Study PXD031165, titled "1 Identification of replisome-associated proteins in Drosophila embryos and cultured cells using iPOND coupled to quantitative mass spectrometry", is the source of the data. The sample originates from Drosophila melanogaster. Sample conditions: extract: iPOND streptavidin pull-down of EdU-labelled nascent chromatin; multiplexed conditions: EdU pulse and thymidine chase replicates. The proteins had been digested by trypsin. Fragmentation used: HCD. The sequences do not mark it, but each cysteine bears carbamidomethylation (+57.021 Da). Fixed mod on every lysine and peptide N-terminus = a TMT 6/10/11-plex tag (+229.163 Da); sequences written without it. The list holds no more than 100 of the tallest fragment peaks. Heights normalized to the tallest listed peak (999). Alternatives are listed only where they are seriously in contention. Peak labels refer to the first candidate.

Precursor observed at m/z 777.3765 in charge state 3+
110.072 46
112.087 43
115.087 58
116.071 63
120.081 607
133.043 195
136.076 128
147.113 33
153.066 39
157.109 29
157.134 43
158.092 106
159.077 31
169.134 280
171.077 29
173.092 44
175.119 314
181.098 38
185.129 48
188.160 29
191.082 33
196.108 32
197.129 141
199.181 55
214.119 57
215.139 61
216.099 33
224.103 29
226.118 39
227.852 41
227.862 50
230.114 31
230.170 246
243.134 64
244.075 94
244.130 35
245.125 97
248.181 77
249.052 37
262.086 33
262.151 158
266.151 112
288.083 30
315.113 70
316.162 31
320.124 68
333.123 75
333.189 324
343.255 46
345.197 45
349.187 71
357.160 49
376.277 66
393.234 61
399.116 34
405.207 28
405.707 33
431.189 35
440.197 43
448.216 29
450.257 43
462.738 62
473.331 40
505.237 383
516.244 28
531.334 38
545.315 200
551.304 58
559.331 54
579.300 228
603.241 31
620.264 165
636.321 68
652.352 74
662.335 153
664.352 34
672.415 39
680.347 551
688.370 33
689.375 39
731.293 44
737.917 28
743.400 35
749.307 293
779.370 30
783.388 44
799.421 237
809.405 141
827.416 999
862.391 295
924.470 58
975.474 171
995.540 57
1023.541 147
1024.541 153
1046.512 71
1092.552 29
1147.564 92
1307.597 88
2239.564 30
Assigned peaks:
* 175.12 = y1 +R
* 262.15 = y2 +S
* 333.19 = y3 +A
* 448.22 = y4 +D
* 505.24 = y5 +G
* 620.26 = y6 +D
* 749.31 = y7 +E
* 862.39 = y8 +I
* 975.47 = y9 +I
* 1046.51 = y10 +A
* 1147.56 = y11 +T
* 1307.60 = y12 +C
* 393.23 = b1 +Y
* 450.26 = b2 +G
* 579.30 = b3 +E
* 680.35 = b4 +T
* 827.42 = b5 +F
* 924.47 = b6 +P
* 1023.54 = b7 +V
* 157.11 = y1-H2O
* 158.09 = y1-NH3
* 245.13 = y2-NH3
* 316.16 = y3-NH3
* 431.19 = y4-NH3
* 216.10 = y4-NH3++
* 603.24 = y6-NH3
* 731.29 = y7-H2O
* 662.34 = b4-H2O
* 809.41 = b5-H2O
* 551.30 = a3
* 652.35 = a4
* 799.42 = a5
* 995.54 = a7
* 157.13 = int(AI-CO)
* 159.08 = int(AS)
* 169.13 = int(PV-CO)
* 173.09 = int(TA)
* 185.13 = int(AI)
* 197.13 = int(PV)
* 215.14 = int(IE-CO)
* 243.13 = int(IE)
* 244.08 = int(CT-H2O)
* 262.09 = int(CT)
* 288.08 = int(DGD)
* 315.11 = int(CTA-H2O)
* 333.12 = int(CTA)
* 357.16 = int(PVC)
* 112.09 = imm. R-NH3
* 120.08 = imm. F
* 133.04 = imm. C(cam)
* 136.08 = imm. Y
* 230.17 = tag ion
* 1024.54 = b7 M+1
Candidates, best first:
* YGETFPVCTAIIEDGDASR (0.99)
PTMs: only the fixed ones | Calculated monoisotopic mass: 2329.1099 Da | Intensity explained: 78% | Cleavages seen: 18 of 18 | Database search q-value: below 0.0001 | Protein's organism: Drosophila melanogaster | Neutral mass: 2329.108 Da | Residues the ladder does not order: none